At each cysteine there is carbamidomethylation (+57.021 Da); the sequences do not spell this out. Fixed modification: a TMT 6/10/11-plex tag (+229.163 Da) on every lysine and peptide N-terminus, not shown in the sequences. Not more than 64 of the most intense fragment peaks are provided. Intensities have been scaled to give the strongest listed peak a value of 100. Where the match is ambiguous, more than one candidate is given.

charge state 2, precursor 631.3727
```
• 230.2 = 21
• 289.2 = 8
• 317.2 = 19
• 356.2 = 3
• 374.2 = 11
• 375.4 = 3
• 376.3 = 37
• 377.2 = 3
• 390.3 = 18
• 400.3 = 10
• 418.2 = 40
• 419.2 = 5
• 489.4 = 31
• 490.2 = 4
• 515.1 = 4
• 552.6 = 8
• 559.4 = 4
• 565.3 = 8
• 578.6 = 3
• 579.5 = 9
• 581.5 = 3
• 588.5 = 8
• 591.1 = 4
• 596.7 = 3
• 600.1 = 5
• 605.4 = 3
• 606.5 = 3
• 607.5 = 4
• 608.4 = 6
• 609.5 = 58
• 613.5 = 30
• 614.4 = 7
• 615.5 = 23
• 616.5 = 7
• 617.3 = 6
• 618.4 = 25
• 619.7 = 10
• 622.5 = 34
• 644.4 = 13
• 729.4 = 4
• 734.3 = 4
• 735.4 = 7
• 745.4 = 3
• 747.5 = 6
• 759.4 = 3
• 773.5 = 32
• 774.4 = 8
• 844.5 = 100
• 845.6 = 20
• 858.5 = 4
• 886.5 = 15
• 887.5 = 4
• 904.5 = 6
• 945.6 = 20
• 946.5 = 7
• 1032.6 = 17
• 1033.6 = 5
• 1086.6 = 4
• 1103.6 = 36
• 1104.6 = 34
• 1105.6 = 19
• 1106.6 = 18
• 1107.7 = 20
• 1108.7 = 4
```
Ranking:
1. TSPEELK 0.85
2. STPEELK 0.05
Two adjacent residues could be the other way round.
Modified residues: only the fixed ones
Chemical formula: C50[13C]8H98N10[15N]2O18
Calculated monoisotopic mass: 1260.7331 Da
Precursor error: -1.8 ppm
Cleavages seen: 5 of 6
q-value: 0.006
Order taken from the database: T1-S2
Assigned peaks for the first candidate:
```
• 230.2 = 21 n/a
• 289.2 = 8 n/a
• 317.2 = 19 n/a
• 356.2 = 3 n/a
• 374.2 = 11 y4++
• 375.4 = 3 n/a
• 376.3 = 37 y1+
• 377.2 = 3 y1+ iso1
• 390.3 = 18 a2+
• 400.3 = 10 b2-H2O+
• 418.2 = 40 b2+
• 419.2 = 5 b2+ iso1
• 489.4 = 31 y2+
• 490.2 = 4 y2+ iso1
• 515.1 = 4 n/a
• 552.6 = 8 n/a
• 559.4 = 4 n/a
• 565.3 = 8 n/a
• 578.6 = 3 n/a
• 579.5 = 9 n/a
• 581.5 = 3 n/a
• 588.5 = 8 n/a
• 591.1 = 4 n/a
• 596.7 = 3 n/a
• 600.1 = 5 n/a
• 605.4 = 3 n/a
• 606.5 = 3 n/a
• 607.5 = 4 n/a
• 608.4 = 6 n/a
• 609.5 = 58 n/a
• 613.5 = 30 n/a
• 614.4 = 7 n/a
• 615.5 = 23 n/a
• 616.5 = 7 n/a
• 617.3 = 6 n/a
• 618.4 = 25 y3+
• 619.7 = 10 n/a
• 622.5 = 34 precursor-H2O++
• 644.4 = 13 b4+
• 729.4 = 4 y4-H2O+
• 734.3 = 4 n/a
• 735.4 = 7 n/a
• 745.4 = 3 a5+
• 747.5 = 6 y4+
• 759.4 = 3 n/a
• 773.5 = 32 b5+
• 774.4 = 8 b5+ iso1
• 844.5 = 100 y5+
• 845.6 = 20 y5+ iso1
• 858.5 = 4 a6+
• 886.5 = 15 b6+
• 887.5 = 4 b6+ iso1
• 904.5 = 6 n/a
• 945.6 = 20 n/a
• 946.5 = 7 n/a
• 1032.6 = 17 n/a
• 1033.6 = 5 n/a
• 1086.6 = 4 n/a
• 1103.6 = 36 n/a
• 1104.6 = 34 n/a
• 1105.6 = 19 n/a
• 1106.6 = 18 n/a
• 1107.7 = 20 n/a
• 1108.7 = 4 n/a
```

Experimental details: The sample is from Mus musculus. The proteins underwent trypsin digestion. MS/MS on Orbitrap Fusion Lumos, fragmentation by CID. The fragment scans are low resolution (about ±0.5 m/z).